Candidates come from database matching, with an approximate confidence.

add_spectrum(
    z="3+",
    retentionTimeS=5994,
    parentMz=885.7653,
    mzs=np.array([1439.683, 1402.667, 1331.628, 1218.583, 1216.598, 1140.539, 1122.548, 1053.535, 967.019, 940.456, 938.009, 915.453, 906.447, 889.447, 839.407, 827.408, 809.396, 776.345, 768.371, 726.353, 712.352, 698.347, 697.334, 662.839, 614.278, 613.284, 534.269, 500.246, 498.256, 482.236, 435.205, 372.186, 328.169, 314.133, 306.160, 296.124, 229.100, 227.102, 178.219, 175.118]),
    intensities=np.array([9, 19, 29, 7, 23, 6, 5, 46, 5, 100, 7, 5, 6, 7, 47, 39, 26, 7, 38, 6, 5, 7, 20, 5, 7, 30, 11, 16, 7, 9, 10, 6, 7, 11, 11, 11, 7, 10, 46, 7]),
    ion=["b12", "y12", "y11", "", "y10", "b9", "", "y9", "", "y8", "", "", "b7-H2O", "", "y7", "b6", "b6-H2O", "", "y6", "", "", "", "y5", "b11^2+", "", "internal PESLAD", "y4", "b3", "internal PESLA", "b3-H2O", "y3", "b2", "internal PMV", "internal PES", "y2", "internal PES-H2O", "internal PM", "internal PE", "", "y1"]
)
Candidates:
1) EK[GG]QPMVPESLADYITAAYVEMR: 99%
PTMs: a diglycine remnant of ubiquitin on K2
Formula: C116H183N29O38S2
Monoisotopic mass: 2654.2720 Da
Precursor mass error: +0.8 ppm
Matched intensity: 83%
From protein: DNA replication licensing factor MCM7 (MCM7, P33993)
Location: 568-589
Taxon: Homo sapiens
Measured neutral mass: 2654.274 Da

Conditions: The sample is from Homo sapiens. Recorded for this sample: strain: HEK293T; material: cells; genotype: mysterin RING finger mutant (H4014N) overexpression; extract: K-ε-GG ubiquitin remnant peptide enrichment. Proteins were proteolysed with trypsin. The mass spectrometer used was Orbitrap Fusion Lumos, with HCD as the fragmentation method.